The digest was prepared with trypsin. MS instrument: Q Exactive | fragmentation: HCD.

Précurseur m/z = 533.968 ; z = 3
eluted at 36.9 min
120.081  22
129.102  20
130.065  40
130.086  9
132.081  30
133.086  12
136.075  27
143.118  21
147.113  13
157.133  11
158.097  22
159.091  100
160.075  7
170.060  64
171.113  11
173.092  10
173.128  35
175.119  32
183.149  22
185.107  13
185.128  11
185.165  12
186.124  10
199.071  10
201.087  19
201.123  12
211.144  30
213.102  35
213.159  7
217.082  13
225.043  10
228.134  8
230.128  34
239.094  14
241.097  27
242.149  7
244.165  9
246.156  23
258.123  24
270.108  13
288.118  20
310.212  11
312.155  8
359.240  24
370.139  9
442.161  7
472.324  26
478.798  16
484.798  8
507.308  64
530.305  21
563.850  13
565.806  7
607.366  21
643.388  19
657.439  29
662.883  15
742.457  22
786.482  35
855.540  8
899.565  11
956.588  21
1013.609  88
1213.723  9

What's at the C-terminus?
R = arginine.

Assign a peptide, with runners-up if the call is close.
WAESIGGLEK[+57.0215]LIAR, highly likely

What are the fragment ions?
- 175.119: y1
- 246.156: y2
- 359.240: y3
- 472.324: y4
- 657.439: y5
- 786.482: y6
- 899.565: y7
- 956.588: y8
- 478.798: y8²⁺
- 1013.609: y9
- 507.308: y9²⁺
- 563.850: y10²⁺
- 1213.723: y11
- 607.366: y11²⁺
- 258.123: b2
- 662.883: y12-H2O²⁺
- 230.128: a2
- 143.118: internal-IG-CO
- 157.133: internal-IA-CO
- 171.113: internal-IG
- 173.092: internal-AE-CO
- 173.128: internal-SI-CO
- 185.128: internal-IA
- 199.071: internal-ES-H2O
- 201.087: internal-AE
- 201.123: internal-SI
- 217.082: internal-ES
- 228.134: internal-IGG
- 270.108: internal-AES-H2O
- 288.118: internal-AES
- 159.091: W immonium

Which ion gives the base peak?
m/z 159.091 is identified as W immonium, representing the immonium ion of tryptophan.

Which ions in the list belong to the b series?
b2.